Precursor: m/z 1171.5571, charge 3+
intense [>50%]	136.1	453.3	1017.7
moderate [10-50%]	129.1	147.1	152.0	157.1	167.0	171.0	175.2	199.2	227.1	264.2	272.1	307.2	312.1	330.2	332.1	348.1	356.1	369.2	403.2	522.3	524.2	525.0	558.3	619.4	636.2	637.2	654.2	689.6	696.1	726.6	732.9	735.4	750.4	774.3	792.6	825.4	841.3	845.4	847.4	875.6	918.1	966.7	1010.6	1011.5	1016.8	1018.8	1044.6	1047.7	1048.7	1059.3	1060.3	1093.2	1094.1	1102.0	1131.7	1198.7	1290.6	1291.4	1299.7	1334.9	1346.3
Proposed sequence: unknown
Observed mass: 3511.649 Da

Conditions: The biological material was derived from Mus musculus. Data acquired on Orbitrap Fusion Lumos. MS2 resolution: low (0.5 m/z tolerance).